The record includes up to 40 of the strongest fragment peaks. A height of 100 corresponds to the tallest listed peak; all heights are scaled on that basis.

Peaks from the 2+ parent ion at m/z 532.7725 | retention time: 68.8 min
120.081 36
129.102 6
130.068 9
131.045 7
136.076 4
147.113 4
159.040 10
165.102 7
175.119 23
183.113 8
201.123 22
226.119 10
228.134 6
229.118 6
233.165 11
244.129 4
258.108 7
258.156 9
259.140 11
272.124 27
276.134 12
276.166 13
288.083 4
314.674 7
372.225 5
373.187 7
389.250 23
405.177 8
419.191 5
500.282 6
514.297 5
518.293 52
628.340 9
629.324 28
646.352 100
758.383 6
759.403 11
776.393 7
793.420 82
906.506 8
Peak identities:
mz,ion
175.12,y1
276.17,y2
389.25,y3
518.29,y4
646.35,y5
793.42,y6
906.51,y7
159.04,b1
272.12,b2
419.19,b3
258.16,y2-H2O
259.14,y2-NH3
372.23,y3-NH3
500.28,y4-H2O
628.34,y5-H2O
629.32,y5-NH3
314.67,y5-H2O++
776.39,y6-NH3
131.05,a1
244.13,a2
258.11,int QE
276.13,int FQ
405.18,int FQE
120.08,immonium F
Best match: (carb)-DLFQELTR, 99%
Mods: carbamylation on the N-terminus
Formula: C46H73N13O16
Theoretical neutral mass: 1063.5298 Da
Error: +0.6 ppm
Bonds covered: 7 of 7
Order not fixed by the main ion series: none

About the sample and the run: Species: Homo sapiens. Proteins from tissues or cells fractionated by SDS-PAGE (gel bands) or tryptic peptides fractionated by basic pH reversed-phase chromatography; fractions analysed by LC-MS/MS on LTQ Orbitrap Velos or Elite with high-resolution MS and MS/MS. For digestion, trypsin was used. The data were collected using HCD fragmentation.